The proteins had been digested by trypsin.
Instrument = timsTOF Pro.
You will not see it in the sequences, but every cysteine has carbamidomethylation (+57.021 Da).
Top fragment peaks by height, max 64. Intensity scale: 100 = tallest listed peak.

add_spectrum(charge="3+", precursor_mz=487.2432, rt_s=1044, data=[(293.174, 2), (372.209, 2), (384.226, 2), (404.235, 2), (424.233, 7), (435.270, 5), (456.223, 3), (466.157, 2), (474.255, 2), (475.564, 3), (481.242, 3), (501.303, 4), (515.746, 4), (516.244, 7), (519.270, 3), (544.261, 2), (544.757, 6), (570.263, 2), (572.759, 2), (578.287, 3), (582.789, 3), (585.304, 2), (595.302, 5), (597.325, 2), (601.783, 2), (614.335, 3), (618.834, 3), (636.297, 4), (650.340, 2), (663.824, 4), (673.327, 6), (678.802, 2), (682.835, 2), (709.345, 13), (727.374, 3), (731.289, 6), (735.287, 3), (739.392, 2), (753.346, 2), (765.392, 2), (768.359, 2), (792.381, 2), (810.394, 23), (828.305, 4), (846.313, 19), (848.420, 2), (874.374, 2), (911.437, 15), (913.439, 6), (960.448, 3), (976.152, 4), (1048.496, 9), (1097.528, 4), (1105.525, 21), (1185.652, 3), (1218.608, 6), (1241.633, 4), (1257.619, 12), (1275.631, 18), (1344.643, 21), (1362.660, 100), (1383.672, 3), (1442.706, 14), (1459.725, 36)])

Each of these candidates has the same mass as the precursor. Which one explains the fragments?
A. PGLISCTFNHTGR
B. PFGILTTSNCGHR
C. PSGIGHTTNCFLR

C
For the b and y ions, the match counts are 1 for A, 1 for B and 11 for C.

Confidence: 99%
Peak identities: [(1362.660, "y12"), (810.394, "y6"), (1344.643, "y12-H2O"), (1105.525, "y9"), (1275.631, "y11"), (911.437, "y7"), (709.345, "y5"), (1257.619, "y11-H2O"), (1048.496, "y8"), (516.244, "y8-NH3^2+"), (1218.608, "y10"), (673.327, "y12-NH3^2+"), (544.757, "y9-NH3^2+"), (435.270, "y3"), (595.302, "y4"), (515.746, "y8-H2O^2+"), (481.242, "prec-H2O^3+"), (456.223, "y7^2+"), (544.261, "y9-H2O^2+"), (792.381, "y6-H2O")]